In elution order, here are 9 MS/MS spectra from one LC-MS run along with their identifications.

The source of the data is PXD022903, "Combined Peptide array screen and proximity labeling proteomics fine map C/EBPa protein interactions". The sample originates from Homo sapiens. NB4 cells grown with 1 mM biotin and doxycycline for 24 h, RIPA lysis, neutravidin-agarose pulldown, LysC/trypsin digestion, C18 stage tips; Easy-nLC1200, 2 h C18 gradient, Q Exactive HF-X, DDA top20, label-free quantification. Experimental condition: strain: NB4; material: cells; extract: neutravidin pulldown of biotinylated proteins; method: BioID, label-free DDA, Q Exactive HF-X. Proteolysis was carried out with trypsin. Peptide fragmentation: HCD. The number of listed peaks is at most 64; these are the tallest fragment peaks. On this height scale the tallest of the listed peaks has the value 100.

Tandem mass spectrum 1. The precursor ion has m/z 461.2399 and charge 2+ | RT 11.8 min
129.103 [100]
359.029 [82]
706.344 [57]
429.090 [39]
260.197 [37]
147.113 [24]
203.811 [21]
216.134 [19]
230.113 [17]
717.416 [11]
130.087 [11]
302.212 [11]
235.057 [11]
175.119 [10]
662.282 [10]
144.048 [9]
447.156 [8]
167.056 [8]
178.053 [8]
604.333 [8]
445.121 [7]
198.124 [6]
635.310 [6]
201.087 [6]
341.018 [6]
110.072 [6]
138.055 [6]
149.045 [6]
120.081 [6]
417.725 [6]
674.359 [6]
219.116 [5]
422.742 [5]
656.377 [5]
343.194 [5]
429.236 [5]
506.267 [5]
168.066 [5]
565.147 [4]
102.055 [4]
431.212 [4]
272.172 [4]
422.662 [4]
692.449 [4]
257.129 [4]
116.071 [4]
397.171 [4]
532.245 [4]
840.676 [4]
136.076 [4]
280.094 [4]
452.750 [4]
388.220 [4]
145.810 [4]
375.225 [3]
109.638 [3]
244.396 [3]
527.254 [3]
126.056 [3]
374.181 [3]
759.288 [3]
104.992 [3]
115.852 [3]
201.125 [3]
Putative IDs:
1. SKAEMDLK [99%]
Fragment assignments:
129.103 [100] "y1-H2O"
359.029 [82] "unassigned"
706.344 [57] "y6"
429.090 [39] "unassigned"
260.197 [37] "y2"
147.113 [24] "y1"
203.811 [21] "unassigned"
216.134 [19] "b2"
230.113 [17] "unassigned"
717.416 [11] "unassigned"
130.087 [11] "y1-NH3"
302.212 [11] "unassigned"
235.057 [11] "unassigned"
175.119 [10] "unassigned"
662.282 [10] "b6"
144.048 [9] "unassigned"
447.156 [8] "int. AEMD"
167.056 [8] "unassigned"
178.053 [8] "unassigned"
604.333 [8] "unassigned"
445.121 [7] "unassigned"
198.124 [6] "b2-H2O"
635.310 [6] "y5"
201.087 [6] "unassigned"
341.018 [6] "unassigned"
110.072 [6] "unassigned"
138.055 [6] "unassigned"
149.045 [6] "unassigned"
120.081 [6] "unassigned"
417.725 [6] "y7++"
674.359 [6] "unassigned"
219.116 [5] "unassigned"
422.742 [5] "unassigned"
656.377 [5] "unassigned"
343.194 [5] "unassigned"
429.236 [5] "unassigned"
506.267 [5] "y4"
168.066 [5] "unassigned"
565.147 [4] "unassigned"
102.055 [4] "imm(E)"
431.212 [4] "unassigned"
272.172 [4] "unassigned"
422.662 [4] "unassigned"
692.449 [4] "unassigned"
257.129 [4] "unassigned"
116.071 [4] "unassigned"
397.171 [4] "unassigned"
532.245 [4] "unassigned"
840.676 [4] "unassigned"
136.076 [4] "unassigned"
280.094 [4] "unassigned"
452.750 [4] "unassigned"
388.220 [4] "unassigned"
145.810 [4] "unassigned"
375.225 [3] "y3"
109.638 [3] "unassigned"
244.396 [3] "unassigned"
527.254 [3] "unassigned"
126.056 [3] "unassigned"
374.181 [3] "unassigned"
759.288 [3] "unassigned"
104.992 [3] "unassigned"
115.852 [3] "unassigned"
201.125 [3] "unassigned"

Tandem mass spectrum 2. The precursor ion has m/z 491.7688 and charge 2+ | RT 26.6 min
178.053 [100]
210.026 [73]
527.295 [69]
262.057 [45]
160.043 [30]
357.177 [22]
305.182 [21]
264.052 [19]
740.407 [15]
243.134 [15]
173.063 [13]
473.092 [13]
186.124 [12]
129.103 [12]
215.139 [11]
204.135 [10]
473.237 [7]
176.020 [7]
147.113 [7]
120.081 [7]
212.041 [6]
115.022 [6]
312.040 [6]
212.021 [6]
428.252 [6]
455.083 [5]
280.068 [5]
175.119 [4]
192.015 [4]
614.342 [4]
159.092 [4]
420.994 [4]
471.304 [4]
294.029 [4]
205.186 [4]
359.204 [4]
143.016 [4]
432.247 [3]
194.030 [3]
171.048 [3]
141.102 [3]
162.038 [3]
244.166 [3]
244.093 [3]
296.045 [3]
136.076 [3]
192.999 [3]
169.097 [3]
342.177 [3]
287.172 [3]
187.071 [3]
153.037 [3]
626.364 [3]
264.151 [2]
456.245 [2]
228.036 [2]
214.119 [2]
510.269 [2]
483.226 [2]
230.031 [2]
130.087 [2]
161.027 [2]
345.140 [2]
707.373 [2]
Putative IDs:
1. LENVPAPSR [99%]
Fragment assignments:
178.053 [100] "unassigned"
210.026 [73] "unassigned"
527.295 [69] "y5"
262.057 [45] "unassigned"
160.043 [30] "unassigned"
357.177 [22] "b3"
305.182 [21] "unassigned"
264.052 [19] "unassigned"
740.407 [15] "y7"
243.134 [15] "b2"
173.063 [13] "unassigned"
473.092 [13] "unassigned"
186.124 [12] "unassigned"
129.103 [12] "unassigned"
215.139 [11] "a2"
204.135 [10] "unassigned"
473.237 [7] "unassigned"
176.020 [7] "unassigned"
147.113 [7] "unassigned"
120.081 [7] "unassigned"
212.041 [6] "unassigned"
115.022 [6] "unassigned"
312.040 [6] "unassigned"
212.021 [6] "unassigned"
428.252 [6] "a4"
455.083 [5] "unassigned"
280.068 [5] "unassigned"
175.119 [4] "y1"
192.015 [4] "unassigned"
614.342 [4] "unassigned"
159.092 [4] "unassigned"
420.994 [4] "unassigned"
471.304 [4] "unassigned"
294.029 [4] "unassigned"
205.186 [4] "unassigned"
359.204 [4] "y3"
143.016 [4] "unassigned"
432.247 [3] "unassigned"
194.030 [3] "unassigned"
171.048 [3] "unassigned"
141.102 [3] "unassigned"
162.038 [3] "unassigned"
244.166 [3] "unassigned"
244.093 [3] "unassigned"
296.045 [3] "unassigned"
136.076 [3] "unassigned"
192.999 [3] "unassigned"
169.097 [3] "unassigned"
342.177 [3] "y3-NH3"
287.172 [3] "unassigned"
187.071 [3] "unassigned"
153.037 [3] "unassigned"
626.364 [3] "y6"
264.151 [2] "y5++"
456.245 [2] "b4"
228.036 [2] "unassigned"
214.119 [2] "unassigned"
510.269 [2] "y5-NH3"
483.226 [2] "unassigned"
230.031 [2] "unassigned"
130.087 [2] "unassigned"
161.027 [2] "unassigned"
345.140 [2] "unassigned"
707.373 [2] "unassigned"

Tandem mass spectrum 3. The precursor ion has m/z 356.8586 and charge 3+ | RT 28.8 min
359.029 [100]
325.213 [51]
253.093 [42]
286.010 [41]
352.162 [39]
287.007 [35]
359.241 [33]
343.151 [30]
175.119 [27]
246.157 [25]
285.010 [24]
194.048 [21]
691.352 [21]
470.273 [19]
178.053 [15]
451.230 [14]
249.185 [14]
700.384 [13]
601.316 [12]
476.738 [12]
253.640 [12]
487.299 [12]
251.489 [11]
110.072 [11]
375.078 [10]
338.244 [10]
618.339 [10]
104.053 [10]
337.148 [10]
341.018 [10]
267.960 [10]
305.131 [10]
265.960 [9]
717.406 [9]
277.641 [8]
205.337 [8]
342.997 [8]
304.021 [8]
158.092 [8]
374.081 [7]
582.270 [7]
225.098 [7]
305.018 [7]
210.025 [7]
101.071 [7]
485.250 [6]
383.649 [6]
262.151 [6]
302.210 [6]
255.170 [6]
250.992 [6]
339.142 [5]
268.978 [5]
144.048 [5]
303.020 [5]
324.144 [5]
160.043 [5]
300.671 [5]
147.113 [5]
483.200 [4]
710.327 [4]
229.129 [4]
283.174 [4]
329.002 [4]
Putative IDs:
1. VDHVMQLAR [99%]
Fragment assignments:
359.029 [100] "unassigned"
325.213 [51] "unassigned"
253.093 [42] "unassigned"
286.010 [41] "unassigned"
352.162 [39] "b3"
287.007 [35] "unassigned"
359.241 [33] "y3"
343.151 [30] "unassigned"
175.119 [27] "y1"
246.157 [25] "y2"
285.010 [24] "unassigned"
194.048 [21] "unassigned"
691.352 [21] "unassigned"
470.273 [19] "y4-NH3"
178.053 [15] "unassigned"
451.230 [14] "b4"
249.185 [14] "unassigned"
700.384 [13] "y6-NH3"
601.316 [12] "y5-NH3"
476.738 [12] "y8-NH3++"
253.640 [12] "unassigned"
487.299 [12] "y4"
251.489 [11] "unassigned"
110.072 [11] "imm(H)"
375.078 [10] "unassigned"
338.244 [10] "unassigned"
618.339 [10] "y5"
104.053 [10] "imm(M)"
337.148 [10] "unassigned"
341.018 [10] "unassigned"
267.960 [10] "unassigned"
305.131 [10] "unassigned"
265.960 [9] "unassigned"
717.406 [9] "y6"
277.641 [8] "unassigned"
205.337 [8] "unassigned"
342.997 [8] "unassigned"
304.021 [8] "unassigned"
158.092 [8] "y1-NH3"
374.081 [7] "unassigned"
582.270 [7] "b5"
225.098 [7] "unassigned"
305.018 [7] "unassigned"
210.025 [7] "unassigned"
101.071 [7] "imm(Q)"
485.250 [6] "y8++"
383.649 [6] "unassigned"
262.151 [6] "unassigned"
302.210 [6] "unassigned"
255.170 [6] "unassigned"
250.992 [6] "unassigned"
339.142 [5] "unassigned"
268.978 [5] "unassigned"
144.048 [5] "unassigned"
303.020 [5] "unassigned"
324.144 [5] "unassigned"
160.043 [5] "unassigned"
300.671 [5] "unassigned"
147.113 [5] "unassigned"
483.200 [4] "int. DHVM"
710.327 [4] "b6"
229.129 [4] "y2-NH3"
283.174 [4] "unassigned"
329.002 [4] "unassigned"

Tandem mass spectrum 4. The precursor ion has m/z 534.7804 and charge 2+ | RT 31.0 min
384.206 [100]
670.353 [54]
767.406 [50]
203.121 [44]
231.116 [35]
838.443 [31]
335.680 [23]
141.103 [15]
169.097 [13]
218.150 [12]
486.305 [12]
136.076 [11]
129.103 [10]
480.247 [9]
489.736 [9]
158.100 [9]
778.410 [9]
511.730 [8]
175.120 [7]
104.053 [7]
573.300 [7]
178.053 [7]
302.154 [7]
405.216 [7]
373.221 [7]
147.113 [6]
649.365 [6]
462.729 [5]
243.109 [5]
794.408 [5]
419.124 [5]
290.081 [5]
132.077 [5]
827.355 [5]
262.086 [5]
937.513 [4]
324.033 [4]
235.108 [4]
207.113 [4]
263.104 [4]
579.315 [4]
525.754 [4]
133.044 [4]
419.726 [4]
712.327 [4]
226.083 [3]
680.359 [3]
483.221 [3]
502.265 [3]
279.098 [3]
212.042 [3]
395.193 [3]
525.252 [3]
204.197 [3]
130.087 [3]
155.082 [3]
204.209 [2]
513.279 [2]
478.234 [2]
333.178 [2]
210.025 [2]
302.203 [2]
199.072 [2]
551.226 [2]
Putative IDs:
1. MVAPPAEPTR [99%]
Fragment assignments:
384.206 [100] "y7++"
670.353 [54] "y6"
767.406 [50] "y7"
203.121 [44] "a2"
231.116 [35] "b2"
838.443 [31] "y8"
335.680 [23] "y6++"
141.103 [15] "int. AP-CO"
169.097 [13] "int. AP"
218.150 [12] "unassigned"
486.305 [12] "unassigned"
136.076 [11] "unassigned"
129.103 [10] "unassigned"
480.247 [9] "unassigned"
489.736 [9] "unassigned"
158.100 [9] "unassigned"
778.410 [9] "unassigned"
511.730 [8] "unassigned"
175.120 [7] "y1"
104.053 [7] "imm(M)"
573.300 [7] "y5"
178.053 [7] "unassigned"
302.154 [7] "b3"
405.216 [7] "unassigned"
373.221 [7] "y3"
147.113 [6] "unassigned"
649.365 [6] "unassigned"
462.729 [5] "unassigned"
243.109 [5] "unassigned"
794.408 [5] "unassigned"
419.124 [5] "unassigned"
290.081 [5] "unassigned"
132.077 [5] "unassigned"
827.355 [5] "unassigned"
262.086 [5] "unassigned"
937.513 [4] "y9"
324.033 [4] "unassigned"
235.108 [4] "unassigned"
207.113 [4] "unassigned"
263.104 [4] "unassigned"
579.315 [4] "unassigned"
525.754 [4] "unassigned"
133.044 [4] "unassigned"
419.726 [4] "y8++"
712.327 [4] "unassigned"
226.083 [3] "unassigned"
680.359 [3] "unassigned"
483.221 [3] "unassigned"
502.265 [3] "y4"
279.098 [3] "unassigned"
212.042 [3] "unassigned"
395.193 [3] "int. PPAE"
525.252 [3] "unassigned"
204.197 [3] "unassigned"
130.087 [3] "unassigned"
155.082 [3] "unassigned"
204.209 [2] "unassigned"
513.279 [2] "unassigned"
478.234 [2] "unassigned"
333.178 [2] "unassigned"
210.025 [2] "unassigned"
302.203 [2] "unassigned"
199.072 [2] "unassigned"
551.226 [2] "unassigned"

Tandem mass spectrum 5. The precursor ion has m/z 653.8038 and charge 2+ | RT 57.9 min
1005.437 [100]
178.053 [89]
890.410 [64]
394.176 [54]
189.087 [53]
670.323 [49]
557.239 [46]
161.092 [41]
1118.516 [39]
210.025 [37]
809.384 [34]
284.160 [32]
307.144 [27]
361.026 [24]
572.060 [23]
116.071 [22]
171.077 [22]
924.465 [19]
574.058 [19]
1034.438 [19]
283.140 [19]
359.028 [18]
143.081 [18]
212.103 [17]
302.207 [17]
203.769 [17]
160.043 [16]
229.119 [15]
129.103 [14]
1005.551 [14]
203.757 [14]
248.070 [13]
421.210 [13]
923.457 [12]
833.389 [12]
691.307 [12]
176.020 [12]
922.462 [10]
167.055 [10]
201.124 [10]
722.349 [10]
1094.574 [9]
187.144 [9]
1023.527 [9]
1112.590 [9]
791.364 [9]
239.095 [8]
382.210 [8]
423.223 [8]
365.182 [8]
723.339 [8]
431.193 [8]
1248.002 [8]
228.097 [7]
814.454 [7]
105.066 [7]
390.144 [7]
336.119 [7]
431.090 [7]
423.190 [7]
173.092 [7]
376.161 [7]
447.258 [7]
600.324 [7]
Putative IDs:
1. STLDGYLYSC[+57.0215]K [99%]
Fragment assignments:
1005.437 [100] "y8"
178.053 [89] "unassigned"
890.410 [64] "y7"
394.176 [54] "y3"
189.087 [53] "b2"
670.323 [49] "y5"
557.239 [46] "y4"
161.092 [41] "a2"
1118.516 [39] "y9"
210.025 [37] "unassigned"
809.384 [34] "unassigned"
284.160 [32] "b3-H2O"
307.144 [27] "y2"
361.026 [24] "unassigned"
572.060 [23] "unassigned"
116.071 [22] "unassigned"
171.077 [22] "b2-H2O"
924.465 [19] "unassigned"
574.058 [19] "unassigned"
1034.438 [19] "unassigned"
283.140 [19] "unassigned"
359.028 [18] "unassigned"
143.081 [18] "unassigned"
212.103 [17] "unassigned"
302.207 [17] "unassigned"
203.769 [17] "unassigned"
160.043 [16] "unassigned"
229.119 [15] "int. LD"
129.103 [14] "y1-H2O"
1005.551 [14] "unassigned"
203.757 [14] "unassigned"
248.070 [13] "int. SC[+57.0215]"
421.210 [13] "unassigned"
923.457 [12] "unassigned"
833.389 [12] "y6"
691.307 [12] "unassigned"
176.020 [12] "unassigned"
922.462 [10] "unassigned"
167.055 [10] "unassigned"
201.124 [10] "int. LD-CO"
722.349 [10] "unassigned"
1094.574 [9] "unassigned"
187.144 [9] "unassigned"
1023.527 [9] "unassigned"
1112.590 [9] "unassigned"
791.364 [9] "unassigned"
239.095 [8] "unassigned"
382.210 [8] "unassigned"
423.223 [8] "unassigned"
365.182 [8] "unassigned"
723.339 [8] "unassigned"
431.193 [8] "unassigned"
1248.002 [8] "unassigned"
228.097 [7] "unassigned"
814.454 [7] "unassigned"
105.066 [7] "unassigned"
390.144 [7] "unassigned"
336.119 [7] "int. DGY"
431.090 [7] "unassigned"
423.190 [7] "unassigned"
173.092 [7] "unassigned"
376.161 [7] "y3-H2O"
447.258 [7] "unassigned"
600.324 [7] "unassigned"

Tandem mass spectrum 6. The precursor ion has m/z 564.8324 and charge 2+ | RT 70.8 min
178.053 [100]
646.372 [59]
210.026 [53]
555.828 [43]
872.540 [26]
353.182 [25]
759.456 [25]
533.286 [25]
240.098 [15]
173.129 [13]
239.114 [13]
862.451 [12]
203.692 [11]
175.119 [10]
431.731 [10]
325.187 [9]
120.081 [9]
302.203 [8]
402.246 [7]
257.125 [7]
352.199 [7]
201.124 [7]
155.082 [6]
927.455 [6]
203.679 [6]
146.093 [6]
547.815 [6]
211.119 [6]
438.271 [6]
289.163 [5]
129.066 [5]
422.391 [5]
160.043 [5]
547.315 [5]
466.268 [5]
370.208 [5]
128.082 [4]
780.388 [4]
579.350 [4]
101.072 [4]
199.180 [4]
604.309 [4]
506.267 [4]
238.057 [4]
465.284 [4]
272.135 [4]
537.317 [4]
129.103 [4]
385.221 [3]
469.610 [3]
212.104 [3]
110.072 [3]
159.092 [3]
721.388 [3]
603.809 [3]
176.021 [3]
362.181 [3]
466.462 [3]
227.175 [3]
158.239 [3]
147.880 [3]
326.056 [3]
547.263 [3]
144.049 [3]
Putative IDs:
1. QQLILMLNR [99%]
Fragment assignments:
178.053 [100] "unassigned"
646.372 [59] "y5"
210.026 [53] "unassigned"
555.828 [43] "parent-H2O++"
872.540 [26] "y7"
353.182 [25] "b3-NH3"
759.456 [25] "y6"
533.286 [25] "y4"
240.098 [15] "b2-NH3"
173.129 [13] "unassigned"
239.114 [13] "b2-H2O"
862.451 [12] "unassigned"
203.692 [11] "unassigned"
175.119 [10] "y1"
431.731 [10] "unassigned"
325.187 [9] "unassigned"
120.081 [9] "unassigned"
302.203 [8] "unassigned"
402.246 [7] "y3"
257.125 [7] "b2"
352.199 [7] "b3-H2O"
201.124 [7] "unassigned"
155.082 [6] "unassigned"
927.455 [6] "unassigned"
203.679 [6] "unassigned"
146.093 [6] "unassigned"
547.815 [6] "unassigned"
211.119 [6] "unassigned"
438.271 [6] "unassigned"
289.163 [5] "y2"
129.066 [5] "unassigned"
422.391 [5] "unassigned"
160.043 [5] "unassigned"
547.315 [5] "unassigned"
466.268 [5] "b4-NH3"
370.208 [5] "b3"
128.082 [4] "unassigned"
780.388 [4] "unassigned"
579.350 [4] "b5-NH3"
101.072 [4] "a1"
199.180 [4] "int. LI-CO"
604.309 [4] "unassigned"
506.267 [4] "unassigned"
238.057 [4] "unassigned"
465.284 [4] "b4-H2O"
272.135 [4] "y2-NH3"
537.317 [4] "unassigned"
129.103 [4] "unassigned"
385.221 [3] "y3-NH3"
469.610 [3] "unassigned"
212.104 [3] "unassigned"
110.072 [3] "unassigned"
159.092 [3] "unassigned"
721.388 [3] "unassigned"
603.809 [3] "unassigned"
176.021 [3] "unassigned"
362.181 [3] "unassigned"
466.462 [3] "unassigned"
227.175 [3] "int. LI"
158.239 [3] "unassigned"
147.880 [3] "unassigned"
326.056 [3] "unassigned"
547.263 [3] "unassigned"
144.049 [3] "unassigned"

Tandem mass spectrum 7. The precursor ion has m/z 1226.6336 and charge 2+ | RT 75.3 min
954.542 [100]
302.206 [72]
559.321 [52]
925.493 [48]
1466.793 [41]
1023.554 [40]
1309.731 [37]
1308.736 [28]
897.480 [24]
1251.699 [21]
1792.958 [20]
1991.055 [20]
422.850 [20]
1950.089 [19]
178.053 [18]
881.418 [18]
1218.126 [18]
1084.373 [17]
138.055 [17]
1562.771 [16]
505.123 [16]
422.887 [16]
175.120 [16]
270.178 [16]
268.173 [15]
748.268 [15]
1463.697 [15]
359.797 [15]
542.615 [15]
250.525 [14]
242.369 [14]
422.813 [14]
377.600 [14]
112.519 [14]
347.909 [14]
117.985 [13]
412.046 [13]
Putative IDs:
1. MTSSPVGPGTASAGPSLPGGALPTSVR [90%]
Fragment assignments:
954.542 [100] "y10"
302.206 [72] "unassigned"
559.321 [52] "y5"
925.493 [48] "y21++"
1466.793 [41] "y16"
1023.554 [40] "y23++"
1309.731 [37] "y14 13C"
1308.736 [28] "y14"
897.480 [24] "unassigned"
1251.699 [21] "y13"
1792.958 [20] "y20"
1991.055 [20] "unassigned"
422.850 [20] "unassigned"
1950.089 [19] "unassigned"
178.053 [18] "unassigned"
881.418 [18] "unassigned"
1218.126 [18] "parent-NH3++"
1084.373 [17] "unassigned"
138.055 [17] "unassigned"
1562.771 [16] "unassigned"
505.123 [16] "unassigned"
422.887 [16] "unassigned"
175.120 [16] "y1"
270.178 [16] "unassigned"
268.173 [15] "unassigned"
748.268 [15] "unassigned"
1463.697 [15] "unassigned"
359.797 [15] "unassigned"
542.615 [15] "unassigned"
250.525 [14] "unassigned"
242.369 [14] "unassigned"
422.813 [14] "unassigned"
377.600 [14] "unassigned"
112.519 [14] "unassigned"
347.909 [14] "unassigned"
117.985 [13] "unassigned"
412.046 [13] "unassigned"

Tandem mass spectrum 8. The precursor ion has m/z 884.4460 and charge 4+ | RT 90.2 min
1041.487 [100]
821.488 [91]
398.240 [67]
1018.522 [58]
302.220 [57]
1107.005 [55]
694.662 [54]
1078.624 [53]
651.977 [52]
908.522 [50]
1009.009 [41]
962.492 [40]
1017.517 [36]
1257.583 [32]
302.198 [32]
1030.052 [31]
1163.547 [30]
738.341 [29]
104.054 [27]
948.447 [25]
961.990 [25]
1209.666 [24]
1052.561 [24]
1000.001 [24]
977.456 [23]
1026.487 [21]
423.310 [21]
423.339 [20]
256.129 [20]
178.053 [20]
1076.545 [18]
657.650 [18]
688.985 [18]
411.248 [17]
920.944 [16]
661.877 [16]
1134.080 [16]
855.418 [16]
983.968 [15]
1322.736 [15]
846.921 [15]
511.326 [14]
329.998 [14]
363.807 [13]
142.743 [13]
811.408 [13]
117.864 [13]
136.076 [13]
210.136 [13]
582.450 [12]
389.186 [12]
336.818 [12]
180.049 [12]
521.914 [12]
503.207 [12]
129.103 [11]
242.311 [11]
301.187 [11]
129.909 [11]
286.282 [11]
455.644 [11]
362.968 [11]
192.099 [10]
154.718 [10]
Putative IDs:
1. TESSSDRIPVHQNGLSMNQMLMGLSPNVLPGPK [90%]
Fragment assignments:
1041.487 [100] "b19++"
821.488 [91] "y8"
398.240 [67] "y4"
1018.522 [58] "unassigned"
302.220 [57] "unassigned"
1107.005 [55] "b20++"
694.662 [54] "b19+++"
1078.624 [53] "y11"
651.977 [52] "b18+++"
908.522 [50] "y9"
1009.009 [41] "unassigned"
962.492 [40] "unassigned"
1017.517 [36] "unassigned"
1257.583 [32] "b23++"
302.198 [32] "unassigned"
1030.052 [31] "unassigned"
1163.547 [30] "b21++"
738.341 [29] "b20+++"
104.054 [27] "imm(M)"
948.447 [25] "unassigned"
961.990 [25] "unassigned"
1209.666 [24] "y12"
1052.561 [24] "unassigned"
1000.001 [24] "unassigned"
977.456 [23] "b18++"
1026.487 [21] "unassigned"
423.310 [21] "unassigned"
423.339 [20] "unassigned"
256.129 [20] "unassigned"
178.053 [20] "unassigned"
1076.545 [18] "unassigned"
657.650 [18] "unassigned"
688.985 [18] "unassigned"
411.248 [17] "y8++"
920.944 [16] "unassigned"
661.877 [16] "y13++"
1134.080 [16] "unassigned"
855.418 [16] "unassigned"
983.968 [15] "unassigned"
1322.736 [15] "unassigned"
846.921 [15] "unassigned"
511.326 [14] "y5"
329.998 [14] "unassigned"
363.807 [13] "unassigned"
142.743 [13] "unassigned"
811.408 [13] "b15++"
117.864 [13] "unassigned"
136.076 [13] "unassigned"
210.136 [13] "unassigned"
582.450 [12] "unassigned"
389.186 [12] "int. GLSM"
336.818 [12] "unassigned"
180.049 [12] "unassigned"
521.914 [12] "unassigned"
503.207 [12] "unassigned"
129.103 [11] "y1-H2O"
242.311 [11] "unassigned"
301.187 [11] "y3"
129.909 [11] "unassigned"
286.282 [11] "unassigned"
455.644 [11] "unassigned"
362.968 [11] "unassigned"
192.099 [10] "unassigned"
154.718 [10] "unassigned"

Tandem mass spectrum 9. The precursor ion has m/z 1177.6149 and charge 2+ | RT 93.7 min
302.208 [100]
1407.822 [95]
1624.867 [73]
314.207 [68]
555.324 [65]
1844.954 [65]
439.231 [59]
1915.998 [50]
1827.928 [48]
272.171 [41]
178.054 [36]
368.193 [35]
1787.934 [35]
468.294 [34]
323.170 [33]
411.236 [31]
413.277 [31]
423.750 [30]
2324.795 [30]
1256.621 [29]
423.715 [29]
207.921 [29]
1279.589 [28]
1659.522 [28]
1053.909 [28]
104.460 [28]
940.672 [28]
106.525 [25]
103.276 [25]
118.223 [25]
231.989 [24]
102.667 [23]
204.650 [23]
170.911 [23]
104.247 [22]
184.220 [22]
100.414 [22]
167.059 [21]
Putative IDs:
1. GPAAAAAGYGC[+57.0215]PLLSDLTLSPVPR [90%]
Fragment assignments:
302.208 [100] "unassigned"
1407.822 [95] "y13"
1624.867 [73] "y15"
314.207 [68] "int. LLS"
555.324 [65] "y5"
1844.954 [65] "y17"
439.231 [59] "b6"
1915.998 [50] "y18"
1827.928 [48] "y17-NH3"
272.171 [41] "y2"
178.054 [36] "unassigned"
368.193 [35] "b5"
1787.934 [35] "y16"
468.294 [34] "y4"
323.170 [33] "unassigned"
411.236 [31] "a6"
413.277 [31] "unassigned"
423.750 [30] "unassigned"
2324.795 [30] "unassigned"
1256.621 [29] "unassigned"
423.715 [29] "unassigned"
207.921 [29] "unassigned"
1279.589 [28] "unassigned"
1659.522 [28] "unassigned"
1053.909 [28] "unassigned"
104.460 [28] "unassigned"
940.672 [28] "unassigned"
106.525 [25] "unassigned"
103.276 [25] "unassigned"
118.223 [25] "unassigned"
231.989 [24] "unassigned"
102.667 [23] "unassigned"
204.650 [23] "unassigned"
170.911 [23] "unassigned"
104.247 [22] "unassigned"
184.220 [22] "unassigned"
100.414 [22] "unassigned"
167.059 [21] "unassigned"